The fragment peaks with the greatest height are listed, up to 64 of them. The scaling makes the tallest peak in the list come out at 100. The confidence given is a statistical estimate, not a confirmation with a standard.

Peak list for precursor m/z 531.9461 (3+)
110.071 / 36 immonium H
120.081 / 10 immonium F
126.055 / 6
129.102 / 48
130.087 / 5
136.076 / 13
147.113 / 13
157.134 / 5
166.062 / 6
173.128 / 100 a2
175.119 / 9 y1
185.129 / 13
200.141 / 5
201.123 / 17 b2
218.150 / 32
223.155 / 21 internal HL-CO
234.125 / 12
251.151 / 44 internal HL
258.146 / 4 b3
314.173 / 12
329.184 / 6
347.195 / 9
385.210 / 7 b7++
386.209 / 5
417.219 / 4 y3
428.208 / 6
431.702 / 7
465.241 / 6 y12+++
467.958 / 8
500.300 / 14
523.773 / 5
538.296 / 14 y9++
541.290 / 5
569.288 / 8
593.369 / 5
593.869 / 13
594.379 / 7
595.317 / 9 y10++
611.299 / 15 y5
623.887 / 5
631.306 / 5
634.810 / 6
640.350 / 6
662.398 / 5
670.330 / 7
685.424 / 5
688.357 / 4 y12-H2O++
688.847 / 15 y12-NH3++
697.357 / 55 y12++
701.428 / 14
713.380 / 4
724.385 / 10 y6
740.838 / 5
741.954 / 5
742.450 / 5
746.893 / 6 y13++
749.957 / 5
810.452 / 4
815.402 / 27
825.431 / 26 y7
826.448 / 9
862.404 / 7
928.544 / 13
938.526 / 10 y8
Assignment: TVGFNHLTLGHNQR
Chance of being right: 0.99
Calculated mass: 1592.8172 Da; Explained intensity: 51%; Bond coverage: 11 of 13; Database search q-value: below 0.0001; Measured neutral mass: 1592.816 Da

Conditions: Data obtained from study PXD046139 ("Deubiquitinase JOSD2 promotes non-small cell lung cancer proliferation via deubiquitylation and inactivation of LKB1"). The sample was taken from Homo sapiens. The sample: material: cell lysate affinity pull-down. Proteolytic enzyme: trypsin. MS2 spectra: HCD, acquired on Q Exactive Plus.